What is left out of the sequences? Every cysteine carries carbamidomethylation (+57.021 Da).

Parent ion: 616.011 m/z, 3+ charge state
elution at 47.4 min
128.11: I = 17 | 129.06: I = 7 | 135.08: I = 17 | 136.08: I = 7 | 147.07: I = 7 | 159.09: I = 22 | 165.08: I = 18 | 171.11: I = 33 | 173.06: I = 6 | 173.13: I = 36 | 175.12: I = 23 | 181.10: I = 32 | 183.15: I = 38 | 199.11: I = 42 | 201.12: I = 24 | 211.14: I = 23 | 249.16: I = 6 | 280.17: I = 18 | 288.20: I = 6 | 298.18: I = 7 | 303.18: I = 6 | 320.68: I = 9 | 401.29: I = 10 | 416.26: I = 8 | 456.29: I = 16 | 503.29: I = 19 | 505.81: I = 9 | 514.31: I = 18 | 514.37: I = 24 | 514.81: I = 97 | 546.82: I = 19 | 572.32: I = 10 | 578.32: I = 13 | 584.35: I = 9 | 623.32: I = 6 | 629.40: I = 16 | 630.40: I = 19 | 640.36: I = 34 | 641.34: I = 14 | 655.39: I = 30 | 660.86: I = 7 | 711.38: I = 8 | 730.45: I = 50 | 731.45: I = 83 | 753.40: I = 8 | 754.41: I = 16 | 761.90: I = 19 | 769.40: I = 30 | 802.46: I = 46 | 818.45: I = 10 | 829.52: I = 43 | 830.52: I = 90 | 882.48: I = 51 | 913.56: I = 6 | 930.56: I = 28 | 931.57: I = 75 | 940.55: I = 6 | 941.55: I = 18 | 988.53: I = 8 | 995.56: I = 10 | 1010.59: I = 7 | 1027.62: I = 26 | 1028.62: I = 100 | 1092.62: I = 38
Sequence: LPLTTNNPILEHSLAGR 99%
Molecular formula: C81H136N24O25
Monoisotopic mass: 1845.0108 Da
Share of listed intensity explained: 23%
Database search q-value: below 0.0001
Protein: G domain-containing protein (FUG_LOCUS616, A0A2H3FLC7)
Residues: 50-66
Ion assignments:
128.11: I = 17 = unknown | 129.06: I = 7 = unknown | 135.08: I = 17 = unknown | 136.08: I = 7 = unknown | 147.07: I = 7 = unknown | 159.09: I = 22 = unknown | 165.08: I = 18 = unknown | 171.11: I = 33 = unknown | 173.06: I = 6 = unknown | 173.13: I = 36 = unknown | 175.12: I = 23 = y1 | 181.10: I = 32 = unknown | 183.15: I = 38 = a2 | 199.11: I = 42 = unknown | 201.12: I = 24 = unknown | 211.14: I = 23 = b2 | 249.16: I = 6 = unknown | 280.17: I = 18 = unknown | 288.20: I = 6 = unknown | 298.18: I = 7 = unknown | 303.18: I = 6 = y3 | 320.68: I = 9 = y6²⁺ | 401.29: I = 10 = unknown | 416.26: I = 8 = y4 | 456.29: I = 16 = unknown | 503.29: I = 19 = y5 | 505.81: I = 9 = unknown | 514.31: I = 18 = unknown | 514.37: I = 24 = unknown | 514.81: I = 97 = unknown | 546.82: I = 19 = y10²⁺ | 572.32: I = 10 = unknown | 578.32: I = 13 = y16³⁺ | 584.35: I = 9 = unknown | 623.32: I = 6 = y6-NH3 | 629.40: I = 16 = unknown | 630.40: I = 19 = unknown | 640.36: I = 34 = unknown | 641.34: I = 14 = unknown | 655.39: I = 30 = unknown | 660.86: I = 7 = y12²⁺ | 711.38: I = 8 = y13²⁺ | 730.45: I = 50 = unknown | 731.45: I = 83 = unknown | 753.40: I = 8 = unknown | 754.41: I = 16 = b7 | 761.90: I = 19 = y14²⁺ | 769.40: I = 30 = y7 | 802.46: I = 46 = unknown | 818.45: I = 10 = y15²⁺ | 829.52: I = 43 = unknown | 830.52: I = 90 = unknown | 882.48: I = 51 = y8 | 913.56: I = 6 = unknown | 930.56: I = 28 = unknown | 931.57: I = 75 = unknown | 940.55: I = 6 = unknown | 941.55: I = 18 = unknown | 988.53: I = 8 = unknown | 995.56: I = 10 = y9 | 1010.59: I = 7 = unknown | 1027.62: I = 26 = unknown | 1028.62: I = 100 = unknown | 1092.62: I = 38 = y10

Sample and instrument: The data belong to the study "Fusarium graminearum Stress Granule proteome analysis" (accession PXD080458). Origin (species): Fusarium graminearum. Recorded for this sample: extract: stress granule-enriched fraction. Digest: trypsin. Which instrument? Q Exactive.